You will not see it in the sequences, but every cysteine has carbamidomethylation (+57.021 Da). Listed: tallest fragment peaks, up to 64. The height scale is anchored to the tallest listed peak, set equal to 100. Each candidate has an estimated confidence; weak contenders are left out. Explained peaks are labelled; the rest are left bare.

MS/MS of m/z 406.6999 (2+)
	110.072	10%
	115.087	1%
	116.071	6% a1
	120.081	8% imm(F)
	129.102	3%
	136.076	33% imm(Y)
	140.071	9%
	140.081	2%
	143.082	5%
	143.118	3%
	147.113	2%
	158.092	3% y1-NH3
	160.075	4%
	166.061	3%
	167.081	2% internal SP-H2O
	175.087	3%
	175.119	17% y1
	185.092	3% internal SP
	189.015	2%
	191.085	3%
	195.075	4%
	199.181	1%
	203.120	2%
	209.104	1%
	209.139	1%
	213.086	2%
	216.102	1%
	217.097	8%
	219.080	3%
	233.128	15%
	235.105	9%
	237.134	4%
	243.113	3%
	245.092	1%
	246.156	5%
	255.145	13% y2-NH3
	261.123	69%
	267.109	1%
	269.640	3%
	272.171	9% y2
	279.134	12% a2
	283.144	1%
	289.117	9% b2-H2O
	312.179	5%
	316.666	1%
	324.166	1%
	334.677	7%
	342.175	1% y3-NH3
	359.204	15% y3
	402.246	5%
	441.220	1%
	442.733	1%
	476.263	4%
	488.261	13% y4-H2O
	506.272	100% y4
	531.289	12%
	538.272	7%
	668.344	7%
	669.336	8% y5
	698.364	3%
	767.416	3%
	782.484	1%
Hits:
  (ac)-TYFSPR	0.99
Chemical formula: C38H53N9O11
Error: -1.5 ppm
Explained intensity: 51%
Taxon: Homo sapiens
Precursor neutral mass: 811.385 Da
Residues whose order the peaks leave open: none

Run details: Material from Homo sapiens was analysed. Peptides were generated by digestion with trypsin. Fragmentation: HCD.